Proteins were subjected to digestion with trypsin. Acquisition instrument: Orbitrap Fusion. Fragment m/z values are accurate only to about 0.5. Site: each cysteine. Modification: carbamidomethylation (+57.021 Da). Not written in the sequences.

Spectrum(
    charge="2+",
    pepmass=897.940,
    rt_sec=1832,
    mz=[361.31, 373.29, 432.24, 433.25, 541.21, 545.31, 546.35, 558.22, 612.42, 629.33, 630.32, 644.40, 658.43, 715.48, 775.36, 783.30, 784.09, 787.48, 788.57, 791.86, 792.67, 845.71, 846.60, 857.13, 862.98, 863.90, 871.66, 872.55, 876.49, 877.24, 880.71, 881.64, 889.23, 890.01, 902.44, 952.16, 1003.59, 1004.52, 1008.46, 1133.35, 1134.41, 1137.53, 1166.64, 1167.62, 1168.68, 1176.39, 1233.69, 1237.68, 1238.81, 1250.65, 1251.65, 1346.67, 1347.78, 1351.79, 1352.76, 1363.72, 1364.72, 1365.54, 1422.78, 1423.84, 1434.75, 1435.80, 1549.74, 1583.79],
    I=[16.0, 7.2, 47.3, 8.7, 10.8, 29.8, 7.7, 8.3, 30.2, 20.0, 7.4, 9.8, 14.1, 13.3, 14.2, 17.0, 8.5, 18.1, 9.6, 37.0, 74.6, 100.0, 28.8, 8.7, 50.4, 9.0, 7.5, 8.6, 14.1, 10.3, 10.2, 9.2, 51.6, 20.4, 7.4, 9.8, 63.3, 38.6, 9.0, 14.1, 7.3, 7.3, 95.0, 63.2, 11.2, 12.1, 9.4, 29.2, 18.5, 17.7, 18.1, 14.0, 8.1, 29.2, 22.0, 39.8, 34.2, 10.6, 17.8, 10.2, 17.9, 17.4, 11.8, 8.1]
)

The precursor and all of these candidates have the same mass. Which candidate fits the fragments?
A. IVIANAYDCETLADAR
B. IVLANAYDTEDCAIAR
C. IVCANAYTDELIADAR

The answer is C.

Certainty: high, 99%
Identified fragments:
  361.31 y3
  373.29 b3
  432.24 y4
  433.25 y4 13C
  541.21 b5-NH3
  545.31 y5
  546.35 y5 13C
  558.22 b5
  612.42 b6-NH3
  629.33 b6
  630.32 b6 13C
  658.43 y6
  775.36 b7-NH3
  787.48 y7
  788.57 y7 13C
  791.86 y14++
  876.49 b8-NH3
  889.23 p-H2O++
  902.44 y8
  1003.59 y9
  1004.52 y9 13C
  1008.46 b9
  1137.53 b10
  1166.64 y10
  1167.62 y10 13C
  1233.69 b11-NH3
  1237.68 y11
  1238.81 y11 13C
  1250.65 b11
  1346.67 b12-NH3
  1347.78 b12-NH3 13C
  1351.79 y12
  1352.76 y12 13C
  1363.72 b12
  1364.72 b12 13C
  1422.78 y13
  1423.84 y13 13C
  1434.75 b13
  1435.80 b13 13C
  1549.74 b14